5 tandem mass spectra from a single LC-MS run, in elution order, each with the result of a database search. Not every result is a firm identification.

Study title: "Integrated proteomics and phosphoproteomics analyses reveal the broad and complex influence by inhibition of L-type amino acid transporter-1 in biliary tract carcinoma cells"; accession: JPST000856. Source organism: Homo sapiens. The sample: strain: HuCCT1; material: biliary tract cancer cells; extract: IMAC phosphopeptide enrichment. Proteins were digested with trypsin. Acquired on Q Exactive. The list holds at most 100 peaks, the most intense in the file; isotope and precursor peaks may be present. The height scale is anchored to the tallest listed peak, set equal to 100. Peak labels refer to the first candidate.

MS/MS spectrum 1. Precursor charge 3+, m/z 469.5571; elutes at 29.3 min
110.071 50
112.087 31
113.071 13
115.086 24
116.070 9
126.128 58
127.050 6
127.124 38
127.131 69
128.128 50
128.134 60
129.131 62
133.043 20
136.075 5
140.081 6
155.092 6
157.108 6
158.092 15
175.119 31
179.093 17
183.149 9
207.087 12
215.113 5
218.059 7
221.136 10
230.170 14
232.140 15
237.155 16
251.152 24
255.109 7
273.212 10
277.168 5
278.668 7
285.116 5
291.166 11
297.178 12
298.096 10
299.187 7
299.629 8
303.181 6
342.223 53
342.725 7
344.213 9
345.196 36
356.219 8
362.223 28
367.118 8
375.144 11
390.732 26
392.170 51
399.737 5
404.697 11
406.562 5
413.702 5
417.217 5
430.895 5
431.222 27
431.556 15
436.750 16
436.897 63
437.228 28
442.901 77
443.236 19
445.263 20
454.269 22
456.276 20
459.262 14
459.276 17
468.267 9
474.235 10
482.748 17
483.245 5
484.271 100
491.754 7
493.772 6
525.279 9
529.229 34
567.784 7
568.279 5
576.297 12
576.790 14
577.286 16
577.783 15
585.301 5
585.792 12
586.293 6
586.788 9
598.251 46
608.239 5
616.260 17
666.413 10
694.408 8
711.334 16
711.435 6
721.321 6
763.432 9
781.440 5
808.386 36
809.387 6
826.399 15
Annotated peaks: 175.119 = y1, 232.140 = y2, 392.170 = y3, 529.229 = y4, 345.196 = b1, 251.152 = b2^2, 711.435 = b4, 356.219 = b4^2, 157.108 = y1-H2O, 158.092 = y1-NH3, 215.113 = y2-NH3, 375.144 = y3-NH3, 598.251 = y5-H3PO4, 299.629 = y5-H3PO4^2, 711.334 = y6-H3PO4, 808.386 = y7-H3PO4, 404.697 = y7-H3PO4^2, 482.748 = y8-H3PO4^2, 484.271 = b2-NH3, 291.166 = b3-NH3^2, 694.408 = b4-NH3, 390.732 = b5-H3PO4^2, 459.262 = b6-H3PO4^2, 567.784 = b8-H3PO4^2, 436.897 = prec-H3PO4^3, 218.059 = internal-C[Carbamidomethyl]G, 298.096 = internal-HC[Carbamidomethyl], 110.071 = immonium H, 112.087 = immonium R-NH3, 133.043 = immonium C(cam), 230.170 = whole tag, 126.128 = tag reporter, 127.124 = tag reporter, 127.131 = tag reporter, 128.128 = tag reporter, 128.134 = tag reporter, 129.131 = tag reporter, 437.228 = prec-H3PO4^3 isotope, 483.245 = y8-H3PO4^2 isotope, 809.387 = y7-H3PO4 isotope
Sequence: [TMT6plex]-DRPLS[Phospho]HC[Carbamidomethyl]GR
Reliability: near certain
Formula: C51[13C]4H93N19[15N]O19PS
Protein: Insulin receptor substrate 2 (IRS2, Q9Y4H2)
Order not fixed by the main ion series: P3-L4

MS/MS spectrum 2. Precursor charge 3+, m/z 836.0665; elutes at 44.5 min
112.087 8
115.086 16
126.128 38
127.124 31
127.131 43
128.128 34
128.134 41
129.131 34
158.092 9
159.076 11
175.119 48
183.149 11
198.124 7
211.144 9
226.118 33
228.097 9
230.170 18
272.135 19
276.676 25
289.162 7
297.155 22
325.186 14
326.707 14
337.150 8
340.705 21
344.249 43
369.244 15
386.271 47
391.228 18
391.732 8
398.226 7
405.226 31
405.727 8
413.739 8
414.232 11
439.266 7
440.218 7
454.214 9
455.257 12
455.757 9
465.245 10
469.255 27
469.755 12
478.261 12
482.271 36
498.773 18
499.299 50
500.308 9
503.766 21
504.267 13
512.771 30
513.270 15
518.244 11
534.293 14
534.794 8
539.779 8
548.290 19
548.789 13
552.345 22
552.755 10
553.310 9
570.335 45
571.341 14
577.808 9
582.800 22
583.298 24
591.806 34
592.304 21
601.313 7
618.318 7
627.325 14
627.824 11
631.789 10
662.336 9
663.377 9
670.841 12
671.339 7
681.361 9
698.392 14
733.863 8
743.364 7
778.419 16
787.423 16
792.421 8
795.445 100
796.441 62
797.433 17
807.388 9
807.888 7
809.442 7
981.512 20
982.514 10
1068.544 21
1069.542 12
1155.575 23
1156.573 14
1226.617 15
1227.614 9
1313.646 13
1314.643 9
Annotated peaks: 175.119 = y1, 289.162 = y2, 499.299 = y4, 570.335 = y5, 698.392 = y6, 795.445 = y7, 398.226 = y7^2, 386.271 = b1, 454.214 = b5^2, 518.244 = b6^2, 158.092 = y1-NH3, 272.135 = y2-NH3, 482.271 = y4-NH3, 553.310 = y5-NH3, 681.361 = y6-NH3, 778.419 = y7-NH3, 552.345 = b3-H3PO4, 276.676 = b3-H3PO4^2, 340.705 = b4-H3PO4^2, 809.442 = b5-H3PO4, 405.226 = b5-H3PO4^2, 469.255 = b6-H3PO4^2, 512.771 = b7-H3PO4^2, 552.755 = b7-H2O^2, 548.290 = b8-H3PO4^2, 591.806 = b9-H3PO4^2, 631.789 = b9-H2O^2, 627.325 = b10-H3PO4^2, 670.841 = b11-H3PO4^2, 159.076 = internal-SA, 183.149 = internal-PL-CO, 198.124 = internal-QP-CO, 211.144 = internal-PL, 226.118 = internal-QP, 297.155 = internal-PQA, 325.186 = internal-PLN, 112.087 = immonium R-NH3, 230.170 = whole tag, 126.128 = tag reporter, 127.124 = tag reporter, 127.131 = tag reporter, 128.128 = tag reporter, 128.134 = tag reporter, 129.131 = tag reporter, 405.727 = b5-H3PO4^2 isotope, 469.755 = b6-H3PO4^2 isotope, 513.270 = b7-H3PO4^2 isotope, 548.789 = b8-H3PO4^2 isotope, 571.341 = y5 isotope, 592.304 = b9-H3PO4^2 isotope, 627.824 = b10-H3PO4^2 isotope, 671.339 = b11-H3PO4^2 isotope
Sequence: [TMT6plex]-RPS[Phospho]QEQSASASSGQPQAPLNR as its M+1 isotope
Reliability: very likely
Formula: C96[13C]4H167N33[15N]O39P
Protein: FK506-binding protein 15 (FKBP15, Q5T1M5)
Order not fixed by the main ion series: P2-E5, S7-Q14, P18-L19

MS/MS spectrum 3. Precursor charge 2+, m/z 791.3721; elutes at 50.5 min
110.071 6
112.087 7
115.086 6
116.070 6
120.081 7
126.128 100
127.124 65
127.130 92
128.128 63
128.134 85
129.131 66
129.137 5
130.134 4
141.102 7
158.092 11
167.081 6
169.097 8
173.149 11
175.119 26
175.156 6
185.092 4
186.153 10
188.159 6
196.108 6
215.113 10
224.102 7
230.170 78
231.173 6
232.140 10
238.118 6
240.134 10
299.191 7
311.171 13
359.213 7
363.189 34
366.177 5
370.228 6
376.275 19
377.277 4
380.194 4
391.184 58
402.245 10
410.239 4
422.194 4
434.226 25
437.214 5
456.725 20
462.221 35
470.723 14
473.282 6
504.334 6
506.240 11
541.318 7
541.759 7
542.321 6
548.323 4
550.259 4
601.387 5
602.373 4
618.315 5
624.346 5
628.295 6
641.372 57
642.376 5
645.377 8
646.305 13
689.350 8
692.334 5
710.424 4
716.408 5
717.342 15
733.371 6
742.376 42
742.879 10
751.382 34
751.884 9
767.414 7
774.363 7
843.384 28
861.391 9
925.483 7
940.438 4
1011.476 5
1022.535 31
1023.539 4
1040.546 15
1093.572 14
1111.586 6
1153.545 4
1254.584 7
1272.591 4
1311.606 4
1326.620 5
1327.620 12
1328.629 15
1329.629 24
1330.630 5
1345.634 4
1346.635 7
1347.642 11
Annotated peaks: 175.119 = y1, 232.140 = y2, 402.245 = y4, 473.282 = y5, 641.372 = y7, 158.092 = y1-NH3, 215.113 = y2-NH3, 624.346 = y7-NH3, 767.414 = y9-H3PO4, 925.483 = y11-H3PO4, 1022.535 = y12-H3PO4, 1093.572 = y13-H3PO4, 112.087 = immonium R-NH3, 230.170 = whole tag, 126.128 = tag reporter, 127.124 = tag reporter, 127.130 = tag reporter, 128.128 = tag reporter, 128.134 = tag reporter, 129.131 = tag reporter, 129.137 = tag reporter, 130.134 = tag reporter, 231.173 = whole tag isotope, 642.376 = y7 isotope, 1023.539 = y12-H3PO4 isotope
Sequence: [TMT6plex]-C[Carbamidomethyl]APSAGS[Phospho]PAAAVGR as its M+1 isotope
Reliability: likely
Alternatives: [TMT6plex]-C[Carbamidomethyl]APS[Phospho]AGSPAAAVGR as its M+1 isotope [long shot]
Protein: 7SK snRNA methylphosphate capping enzyme (MEPCE, Q7L2J0)

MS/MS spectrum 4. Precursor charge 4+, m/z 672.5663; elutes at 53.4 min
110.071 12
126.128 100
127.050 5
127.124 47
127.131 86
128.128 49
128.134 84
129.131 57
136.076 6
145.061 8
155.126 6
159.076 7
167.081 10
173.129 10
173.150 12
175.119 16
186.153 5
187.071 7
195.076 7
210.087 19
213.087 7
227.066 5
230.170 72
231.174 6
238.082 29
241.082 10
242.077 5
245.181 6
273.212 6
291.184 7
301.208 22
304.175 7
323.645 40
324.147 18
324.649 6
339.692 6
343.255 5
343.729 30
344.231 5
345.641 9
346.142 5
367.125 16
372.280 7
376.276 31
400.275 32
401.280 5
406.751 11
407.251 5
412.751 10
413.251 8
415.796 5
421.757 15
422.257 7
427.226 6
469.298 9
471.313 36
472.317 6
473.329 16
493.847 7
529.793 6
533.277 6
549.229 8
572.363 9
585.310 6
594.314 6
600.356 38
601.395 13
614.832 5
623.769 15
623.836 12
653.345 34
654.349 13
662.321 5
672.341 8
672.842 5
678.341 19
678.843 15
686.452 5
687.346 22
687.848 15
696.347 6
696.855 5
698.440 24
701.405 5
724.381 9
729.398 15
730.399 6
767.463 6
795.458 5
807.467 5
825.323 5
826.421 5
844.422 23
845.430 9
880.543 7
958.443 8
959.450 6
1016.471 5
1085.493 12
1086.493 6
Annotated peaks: 376.276 = y1, 686.452 = y4, 343.729 = y4^2, 427.226 = y5^2, 301.208 = b1, 400.275 = b2, 471.313 = b3, 600.356 = b4, 729.398 = b5, 844.422 = b6, 421.757 = y6-H3PO4^2, 529.793 = y8-H3PO4^2, 594.314 = y9-H3PO4^2, 687.346 = y11-H3PO4^2, 826.421 = b6-H2O, 1085.493 = b9-NH3, 273.212 = a1, 372.280 = a2, 572.363 = a4, 701.405 = a5, 230.170 = whole tag, 126.128 = tag reporter, 127.124 = tag reporter, 127.131 = tag reporter, 128.128 = tag reporter, 128.134 = tag reporter, 129.131 = tag reporter, 231.174 = whole tag isotope, 344.231 = y4^2 isotope, 401.280 = b2 isotope, 422.257 = y6-H3PO4^2 isotope, 472.317 = b3 isotope, 687.848 = y11-H3PO4^2 isotope, 730.399 = b5 isotope, 845.430 = b6 isotope, 1086.493 = b9-NH3 isotope
Sequence: [TMT6plex]-AVAEEDNGSIGEETDSS[Phospho]PGRK[TMT6plex] as its M+1 isotope
Reliability: likely
Alternatives: [TMT6plex]-AVAEEDNGSIGEETDS[Phospho]SPGRK[TMT6plex] as its M+1 isotope [long shot]
Protein: Stromal interaction molecule 1 (STIM1, Q13586)

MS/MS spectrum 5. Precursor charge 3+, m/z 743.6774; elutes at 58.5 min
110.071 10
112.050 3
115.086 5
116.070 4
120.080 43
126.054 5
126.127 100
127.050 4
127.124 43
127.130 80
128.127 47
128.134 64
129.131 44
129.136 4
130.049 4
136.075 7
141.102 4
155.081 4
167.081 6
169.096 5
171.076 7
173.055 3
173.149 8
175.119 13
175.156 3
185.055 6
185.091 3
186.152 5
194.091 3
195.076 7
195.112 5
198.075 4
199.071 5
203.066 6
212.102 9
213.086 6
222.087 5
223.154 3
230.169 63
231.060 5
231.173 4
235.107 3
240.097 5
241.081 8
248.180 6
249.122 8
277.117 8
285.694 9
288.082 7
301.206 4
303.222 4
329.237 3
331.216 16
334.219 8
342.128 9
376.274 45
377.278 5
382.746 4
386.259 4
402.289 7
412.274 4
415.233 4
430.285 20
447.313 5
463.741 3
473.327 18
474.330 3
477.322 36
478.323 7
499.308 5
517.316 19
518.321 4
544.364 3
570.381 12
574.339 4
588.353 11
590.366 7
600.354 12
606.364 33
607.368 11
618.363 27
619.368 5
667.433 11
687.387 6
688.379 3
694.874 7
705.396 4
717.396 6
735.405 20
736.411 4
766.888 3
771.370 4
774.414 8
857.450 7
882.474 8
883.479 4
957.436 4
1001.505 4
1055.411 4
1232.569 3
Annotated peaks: 376.274 = y1, 477.322 = y2, 606.364 = y3, 735.405 = y4, 882.474 = y5, 331.216 = b1, 430.285 = b2, 517.316 = b3, 618.363 = b4, 705.396 = b5, 588.353 = y3-H2O, 717.396 = y4-H2O, 412.274 = b2-H2O, 499.308 = b3-H2O, 600.354 = b4-H2O, 687.387 = b5-H2O, 774.414 = b6-H3PO4, 303.222 = a1, 402.289 = a2, 590.366 = a4, 249.122 = internal-FE-CO, 277.117 = internal-FE, 120.080 = immonium F, 230.169 = whole tag, 126.127 = tag reporter, 127.124 = tag reporter, 127.130 = tag reporter, 128.127 = tag reporter, 128.134 = tag reporter, 129.131 = tag reporter, 129.136 = tag reporter, 231.173 = whole tag isotope, 377.278 = y1 isotope, 478.323 = y2 isotope, 518.321 = b3 isotope, 607.368 = y3 isotope, 619.368 = b4 isotope, 736.411 = y4 isotope, 883.479 = y5 isotope
Sequence: [TMT6plex]-TVSTSS[Phospho]TSGNDFEETK[TMT6plex] as its M+1 isotope
Reliability: toss-up
Alternatives: [TMT6plex]-TVSTSS[Phospho]TSGN[Deamidated]DFEETK[TMT6plex] [long shot]; [TMT6plex]-TVSTSSTS[Phospho]GNDFEETK[TMT6plex] as its M+1 isotope [long shot]; [TMT6plex]-TVSTSST[Phospho]SGNDFEETK[TMT6plex] as its M+1 isotope [long shot]
Protein: Protein Shroom3 (SHROOM3, Q8TF72)